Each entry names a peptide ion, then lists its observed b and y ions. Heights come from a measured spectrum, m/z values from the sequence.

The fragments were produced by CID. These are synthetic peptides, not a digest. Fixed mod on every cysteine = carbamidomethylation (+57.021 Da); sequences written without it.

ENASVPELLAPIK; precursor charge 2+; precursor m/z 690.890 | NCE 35
MZ:244.0928 relInt:8 annotation:b2
MZ:260.1969 relInt:1 annotation:y2
MZ:315.1299 relInt:12 annotation:b3
MZ:357.2496 relInt:51 annotation:y3
MZ:392.2524 relInt:1 annotation:y7++
MZ:402.1619 relInt:7 annotation:b4
MZ:428.2867 relInt:92 annotation:y4
MZ:440.7787 relInt:11 annotation:y8++
MZ:490.3130 relInt:3 annotation:y9++
MZ:501.2303 relInt:83 annotation:b5
MZ:533.8290 relInt:1 annotation:y10++
MZ:541.3708 relInt:21 annotation:y5
MZ:569.3475 relInt:4 annotation:y11++
MZ:598.2831 relInt:1 annotation:b6
MZ:654.4549 relInt:12 annotation:y6
MZ:727.3257 relInt:2 annotation:b7
MZ:783.4974 relInt:6 annotation:y7
MZ:840.4098 relInt:4 annotation:b8
MZ:880.5502 relInt:1000 annotation:y8
MZ:953.4938 relInt:35 annotation:b9
MZ:979.6187 relInt:55 annotation:y9
MZ:1024.5310 relInt:27 annotation:b10
MZ:1066.6506 relInt:58 annotation:y10
MZ:1121.5837 relInt:1 annotation:b11
MZ:1137.6877 relInt:27 annotation:y11
MZ:1234.6677 relInt:5 annotation:b12

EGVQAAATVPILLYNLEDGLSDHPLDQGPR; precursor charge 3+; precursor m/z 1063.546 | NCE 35
MZ:329.1932 relInt:4 annotation:y3
MZ:343.1850 relInt:10 annotation:y6++
MZ:414.1983 relInt:9 annotation:b4
MZ:457.2518 relInt:32 annotation:y4
MZ:460.2408 relInt:9 annotation:y8++
MZ:485.2354 relInt:21 annotation:b5
MZ:517.7543 relInt:3 annotation:y9++
MZ:556.2725 relInt:32 annotation:b6
MZ:561.2703 relInt:15 annotation:y10++
MZ:572.2787 relInt:8 annotation:y5
MZ:617.8124 relInt:15 annotation:y11++
MZ:627.3097 relInt:45 annotation:b7
MZ:646.3231 relInt:17 annotation:y12++
MZ:685.3628 relInt:12 annotation:y6
MZ:703.8366 relInt:12 annotation:y13++
MZ:728.3574 relInt:22 annotation:b8
MZ:768.3578 relInt:13 annotation:y14++
MZ:782.4155 relInt:49 annotation:y7
MZ:824.8999 relInt:21 annotation:y15++
MZ:827.4258 relInt:48 annotation:b9
MZ:919.4744 relInt:41 annotation:y8
MZ:924.4785 relInt:28 annotation:b10
MZ:963.4531 relInt:102 annotation:y17++
MZ:1019.9951 relInt:96 annotation:y18++
MZ:1034.5013 relInt:50 annotation:y9
MZ:1037.5626 relInt:44 annotation:b11
MZ:1076.5371 relInt:20 annotation:y19++
MZ:1121.5334 relInt:27 annotation:y10
MZ:1133.0791 relInt:19 annotation:y20++
MZ:1150.6466 relInt:27 annotation:b12
MZ:1181.6055 relInt:1000 annotation:y21++
MZ:1204.1106 relInt:27 annotation:b23++
MZ:1231.1398 relInt:280 annotation:y22++
MZ:1234.6174 relInt:27 annotation:y11
MZ:1252.6370 relInt:30 annotation:b24++
MZ:1263.7307 relInt:25 annotation:b13
MZ:1291.6389 relInt:53 annotation:y12
MZ:1309.1791 relInt:32 annotation:b25++
MZ:1317.1821 relInt:485 annotation:y24++
MZ:1352.7007 relInt:439 annotation:y25++
MZ:1366.6925 relInt:56 annotation:b26++
MZ:1388.2192 relInt:130 annotation:y26++
MZ:1406.6659 relInt:24 annotation:y13
MZ:1426.7941 relInt:17 annotation:b14
MZ:1430.7218 relInt:22 annotation:b27++
MZ:1452.2485 relInt:36 annotation:y27++
MZ:1459.2325 relInt:11 annotation:b28++
MZ:1501.7827 relInt:5 annotation:y28++
MZ:1507.7589 relInt:18 annotation:b29++
MZ:1530.2935 relInt:13 annotation:y29++
MZ:1535.7085 relInt:11 annotation:y14
MZ:1540.8369 relInt:5 annotation:b15
MZ:1648.7925 relInt:4 annotation:y15
MZ:1653.9210 relInt:9 annotation:b16
MZ:1782.9636 relInt:3 annotation:b17
MZ:1897.9906 relInt:1 annotation:b18
MZ:1925.8988 relInt:2 annotation:y17

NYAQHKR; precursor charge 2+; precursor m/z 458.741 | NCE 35
MZ:175.1190 relInt:223 annotation:y1
MZ:278.1135 relInt:285 annotation:b2
MZ:303.2139 relInt:156 annotation:y2
MZ:320.1879 relInt:310 annotation:y5++
MZ:349.1506 relInt:220 annotation:b3
MZ:371.6852 relInt:16 annotation:b6++
MZ:401.7196 relInt:510 annotation:y6++
MZ:440.2728 relInt:385 annotation:y3
MZ:477.2092 relInt:16 annotation:b4
MZ:568.3314 relInt:403 annotation:y4
MZ:614.2681 relInt:96 annotation:b5
MZ:639.3685 relInt:1000 annotation:y5
MZ:742.3631 relInt:277 annotation:b6
MZ:802.4318 relInt:23 annotation:y6

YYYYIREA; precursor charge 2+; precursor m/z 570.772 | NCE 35
MZ:219.0975 relInt:11 annotation:y2
MZ:244.6450 relInt:2 annotation:y4++
MZ:326.1767 relInt:34 annotation:y5++
MZ:327.1339 relInt:425 annotation:b2
MZ:375.1987 relInt:157 annotation:y3
MZ:407.7083 relInt:33 annotation:y6++
MZ:488.2827 relInt:183 annotation:y4
MZ:489.2400 relInt:52 annotation:y7++
MZ:490.1973 relInt:226 annotation:b3
MZ:526.2478 relInt:329 annotation:b7++
MZ:651.3461 relInt:339 annotation:y5
MZ:653.2606 relInt:78 annotation:b4
MZ:766.3447 relInt:45 annotation:b5
MZ:814.4094 relInt:1000 annotation:y6
MZ:922.4457 relInt:45 annotation:b6
MZ:977.4727 relInt:22 annotation:y7
MZ:1051.4884 relInt:3 annotation:b7

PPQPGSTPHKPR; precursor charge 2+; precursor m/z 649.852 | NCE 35
MZ:195.1128 relInt:8 annotation:b2
MZ:272.1717 relInt:123 annotation:y2
MZ:323.1714 relInt:170 annotation:b3
MZ:400.2667 relInt:58 annotation:y3
MZ:420.2242 relInt:7 annotation:b4
MZ:440.2434 relInt:6 annotation:y8++
MZ:477.2456 relInt:6 annotation:b5
MZ:488.7698 relInt:219 annotation:y9++
MZ:514.2696 relInt:54 annotation:b10++
MZ:537.3256 relInt:23 annotation:y4
MZ:552.7991 relInt:34 annotation:y10++
MZ:562.7960 relInt:3 annotation:b11++
MZ:564.2776 relInt:21 annotation:b6
MZ:601.3254 relInt:488 annotation:y11++
MZ:634.3784 relInt:241 annotation:y5
MZ:665.3253 relInt:54 annotation:b7
MZ:735.4260 relInt:25 annotation:y6
MZ:762.3781 relInt:7 annotation:b8
MZ:822.4581 relInt:25 annotation:y7
MZ:879.4796 relInt:73 annotation:y8
MZ:899.4370 relInt:46 annotation:b9
MZ:976.5323 relInt:1000 annotation:y9
MZ:1027.5320 relInt:148 annotation:b10
MZ:1104.5908 relInt:85 annotation:y10
MZ:1124.5847 relInt:10 annotation:b11
MZ:1201.6437 relInt:21 annotation:y11

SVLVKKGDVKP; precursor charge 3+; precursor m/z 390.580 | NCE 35
MZ:116.0706 relInt:29 annotation:y1
MZ:172.1206 relInt:1 annotation:y3++
MZ:187.1077 relInt:179 annotation:b2
MZ:244.1656 relInt:14 annotation:y2
MZ:258.1448 relInt:16 annotation:y5++
MZ:264.1812 relInt:2 annotation:b5++
MZ:300.1918 relInt:37 annotation:b3
MZ:322.1923 relInt:35 annotation:y6++
MZ:343.2340 relInt:99 annotation:y3
MZ:356.7394 relInt:6 annotation:b7++
MZ:399.2602 relInt:7 annotation:b4
MZ:414.2529 relInt:39 annotation:b8++
MZ:435.7740 relInt:152 annotation:y8++
MZ:458.2609 relInt:16 annotation:y4
MZ:463.7871 relInt:23 annotation:b9++
MZ:492.3160 relInt:1000 annotation:y9++
MZ:515.2824 relInt:31 annotation:y5
MZ:527.8346 relInt:168 annotation:b10++
MZ:643.3774 relInt:12 annotation:y6
MZ:655.4501 relInt:3 annotation:b6
MZ:771.4723 relInt:6 annotation:y7
MZ:827.4985 relInt:1 annotation:b8
MZ:870.5407 relInt:2 annotation:y8
MZ:926.5670 relInt:4 annotation:b9

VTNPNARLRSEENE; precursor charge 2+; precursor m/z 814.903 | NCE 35
MZ:262.1034 relInt:17 annotation:y2
MZ:315.1663 relInt:10 annotation:b3
MZ:391.1460 relInt:7 annotation:y3
MZ:412.2191 relInt:8 annotation:b4
MZ:433.7458 relInt:1 annotation:b8++
MZ:511.7963 relInt:104 annotation:b9++
MZ:520.1885 relInt:10 annotation:y4
MZ:526.2620 relInt:14 annotation:b5
MZ:552.2756 relInt:50 annotation:y9++
MZ:555.3123 relInt:62 annotation:b10++
MZ:597.2991 relInt:31 annotation:b6
MZ:607.2206 relInt:30 annotation:y5
MZ:609.2971 relInt:11 annotation:y10++
MZ:619.8336 relInt:506 annotation:b11++
MZ:657.8235 relInt:322 annotation:y11++
MZ:684.3549 relInt:769 annotation:b12++
MZ:714.8449 relInt:136 annotation:y12++
MZ:741.3764 relInt:1000 annotation:b13++
MZ:753.4002 relInt:113 annotation:b7
MZ:763.3217 relInt:100 annotation:y6
MZ:765.3688 relInt:200 annotation:y13++
MZ:866.4843 relInt:36 annotation:b8
MZ:876.4058 relInt:159 annotation:y7
MZ:1022.5854 relInt:39 annotation:b9
MZ:1032.5068 relInt:10 annotation:y8
MZ:1103.5439 relInt:16 annotation:y9
MZ:1109.6174 relInt:2 annotation:b10
MZ:1217.5869 relInt:4 annotation:y10
MZ:1238.6600 relInt:4 annotation:b11
MZ:1314.6396 relInt:13 annotation:y11
MZ:1367.7026 relInt:1 annotation:b12
MZ:1428.6826 relInt:3 annotation:y12
MZ:1481.7455 relInt:4 annotation:b13

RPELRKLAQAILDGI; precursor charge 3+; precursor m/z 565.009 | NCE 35
MZ:189.1234 relInt:47 annotation:y2
MZ:192.1055 relInt:3 annotation:b3++
MZ:254.1611 relInt:24 annotation:b2
MZ:304.1503 relInt:51 annotation:y3
MZ:383.2037 relInt:81 annotation:b3
MZ:390.7456 relInt:13 annotation:b6++
MZ:417.2344 relInt:126 annotation:y4
MZ:447.2876 relInt:29 annotation:b7++
MZ:482.8062 relInt:123 annotation:b8++
MZ:496.2878 relInt:35 annotation:b4
MZ:521.3188 relInt:385 annotation:y10++
MZ:530.3184 relInt:82 annotation:y5
MZ:582.3540 relInt:93 annotation:b10++
MZ:599.3693 relInt:13 annotation:y11++
MZ:601.3555 relInt:14 annotation:y6
MZ:638.8961 relInt:699 annotation:b11++
MZ:652.3889 relInt:20 annotation:b5
MZ:655.9114 relInt:61 annotation:y12++
MZ:695.4380 relInt:802 annotation:b12++
MZ:720.4327 relInt:25 annotation:y13++
MZ:729.4141 relInt:28 annotation:y7
MZ:752.9515 relInt:796 annotation:b13++
MZ:781.4623 relInt:1000 annotation:b14++
MZ:800.4512 relInt:34 annotation:y8
MZ:893.5679 relInt:1 annotation:b7
MZ:913.5353 relInt:10 annotation:y9
MZ:964.6050 relInt:7 annotation:b8
MZ:1041.6302 relInt:6 annotation:y10

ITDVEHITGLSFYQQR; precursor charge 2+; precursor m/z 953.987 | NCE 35
MZ:303.1775 relInt:11 annotation:y2
MZ:330.1660 relInt:15 annotation:b3
MZ:429.2344 relInt:11 annotation:b4
MZ:431.2361 relInt:27 annotation:y3
MZ:455.2375 relInt:1 annotation:b8++
MZ:540.2902 relInt:10 annotation:b10++
MZ:550.2802 relInt:2 annotation:y9++
MZ:558.2770 relInt:21 annotation:b5
MZ:594.2994 relInt:95 annotation:y4
MZ:606.8222 relInt:4 annotation:y10++
MZ:657.3405 relInt:3 annotation:b12++
MZ:675.3517 relInt:113 annotation:y11++
MZ:695.3359 relInt:263 annotation:b6
MZ:739.8730 relInt:29 annotation:y12++
MZ:741.3679 relInt:120 annotation:y5
MZ:789.4072 relInt:80 annotation:y13++
MZ:802.9014 relInt:4 annotation:b14++
MZ:808.4199 relInt:336 annotation:b7
MZ:828.3999 relInt:372 annotation:y6
MZ:846.9207 relInt:82 annotation:y14++
MZ:897.4445 relInt:52 annotation:y15++
MZ:909.4677 relInt:136 annotation:b8
MZ:941.4839 relInt:89 annotation:y7
MZ:966.4891 relInt:59 annotation:b9
MZ:998.5054 relInt:413 annotation:y8
MZ:1079.5731 relInt:161 annotation:b10
MZ:1099.5531 relInt:1000 annotation:y9
MZ:1166.6052 relInt:36 annotation:b11
MZ:1212.6372 relInt:340 annotation:y10
MZ:1313.6736 relInt:20 annotation:b12
MZ:1349.6960 relInt:211 annotation:y11
MZ:1476.7369 relInt:36 annotation:b13
MZ:1478.7386 relInt:85 annotation:y12
MZ:1577.8070 relInt:4 annotation:y13
MZ:1604.7955 relInt:19 annotation:b14
MZ:1692.8340 relInt:7 annotation:y14
MZ:1732.8541 relInt:23 annotation:b15
MZ:1793.8817 relInt:1 annotation:y15

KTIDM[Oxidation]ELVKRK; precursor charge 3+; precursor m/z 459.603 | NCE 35
MZ:147.1128 relInt:5 annotation:y1
MZ:152.1106 relInt:1 annotation:y2++
MZ:172.1206 relInt:1 annotation:b3++
MZ:216.1581 relInt:6 annotation:y3++
MZ:230.1499 relInt:9 annotation:b2
MZ:265.6923 relInt:8 annotation:y4++
MZ:303.1518 relInt:27 annotation:b5++
MZ:303.2139 relInt:27 annotation:y2
MZ:322.2343 relInt:102 annotation:y5++
MZ:343.2340 relInt:6 annotation:b3
MZ:367.6731 relInt:5 annotation:b6++
MZ:386.7556 relInt:8 annotation:y6++
MZ:424.2151 relInt:15 annotation:b7++
MZ:431.3089 relInt:65 annotation:y3
MZ:460.2733 relInt:13 annotation:y7++
MZ:473.7493 relInt:3 annotation:b8++
MZ:517.7868 relInt:66 annotation:y8++
MZ:530.3773 relInt:72 annotation:y4
MZ:574.3288 relInt:246 annotation:y9++
MZ:605.2963 relInt:4 annotation:b5
MZ:615.8474 relInt:169 annotation:b10++
MZ:624.8527 relInt:1000 annotation:y10++
MZ:643.4614 relInt:17 annotation:y5
MZ:734.3389 relInt:31 annotation:b6
MZ:772.5040 relInt:4 annotation:y6
MZ:847.4230 relInt:8 annotation:b7
MZ:919.5394 relInt:2 annotation:y7
MZ:946.4914 relInt:6 annotation:b8
MZ:1034.5663 relInt:4 annotation:y8
MZ:1074.5863 relInt:1 annotation:b9

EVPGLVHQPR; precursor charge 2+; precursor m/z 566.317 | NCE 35
MZ:175.1190 relInt:2 annotation:y1
MZ:229.1183 relInt:7 annotation:b2
MZ:272.1717 relInt:23 annotation:y2
MZ:326.1711 relInt:1 annotation:b3
MZ:375.2245 relInt:7 annotation:y6++
MZ:383.1925 relInt:3 annotation:b4
MZ:400.2303 relInt:26 annotation:y3
MZ:403.7352 relInt:2 annotation:y7++
MZ:430.7349 relInt:1 annotation:b8++
MZ:452.2616 relInt:1000 annotation:y8++
MZ:479.2613 relInt:2 annotation:b9++
MZ:496.2766 relInt:12 annotation:b5
MZ:501.7958 relInt:36 annotation:y9++
MZ:537.2892 relInt:55 annotation:y4
MZ:595.3450 relInt:10 annotation:b6
MZ:636.3576 relInt:40 annotation:y5
MZ:732.4039 relInt:13 annotation:b7
MZ:749.4417 relInt:5 annotation:y6
MZ:806.4631 relInt:10 annotation:y7
MZ:860.4625 relInt:18 annotation:b8
MZ:903.5159 relInt:59 annotation:y8
MZ:957.5153 relInt:3 annotation:b9
MZ:1002.5844 relInt:1 annotation:y9

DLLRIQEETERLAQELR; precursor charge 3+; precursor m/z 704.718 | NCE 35
MZ:209.1264 relInt:1 annotation:y3++
MZ:229.1183 relInt:10 annotation:b2
MZ:288.2030 relInt:245 annotation:y2
MZ:308.6743 relInt:1 annotation:y5++
MZ:342.2024 relInt:9 annotation:b3
MZ:365.2163 relInt:1 annotation:y6++
MZ:370.2267 relInt:4 annotation:b6++
MZ:417.2456 relInt:11 annotation:y3
MZ:434.7480 relInt:13 annotation:b7++
MZ:443.2669 relInt:50 annotation:y7++
MZ:498.3035 relInt:24 annotation:b4
MZ:499.2693 relInt:8 annotation:b8++
MZ:507.7882 relInt:11 annotation:y8++
MZ:545.3042 relInt:24 annotation:y4
MZ:549.7931 relInt:5 annotation:b9++
MZ:558.3120 relInt:153 annotation:y9++
MZ:611.3875 relInt:21 annotation:b5
MZ:614.3144 relInt:37 annotation:b10++
MZ:616.3413 relInt:54 annotation:y5
MZ:622.8333 relInt:182 annotation:y10++
MZ:687.3546 relInt:38 annotation:y11++
MZ:692.3650 relInt:49 annotation:b11++
MZ:729.4254 relInt:53 annotation:y6
MZ:739.4461 relInt:23 annotation:b6
MZ:748.9070 relInt:15 annotation:b12++
MZ:751.3839 relInt:36 annotation:y12++
MZ:784.4255 relInt:36 annotation:b13++
MZ:807.9259 relInt:70 annotation:y13++
MZ:848.4548 relInt:100 annotation:b14++
MZ:868.4887 relInt:118 annotation:b7
MZ:885.5265 relInt:6 annotation:y7
MZ:885.9765 relInt:1 annotation:y14++
MZ:912.9761 relInt:1000 annotation:b15++
MZ:942.5185 relInt:8 annotation:y15++
MZ:969.5182 relInt:134 annotation:b16++
MZ:997.5313 relInt:87 annotation:b8
MZ:1014.5691 relInt:1 annotation:y8
MZ:1098.5790 relInt:15 annotation:b9
MZ:1115.6167 relInt:2 annotation:y9
MZ:1227.6216 relInt:31 annotation:b10
MZ:1244.6593 relInt:5 annotation:y10
MZ:1383.7227 relInt:1 annotation:b11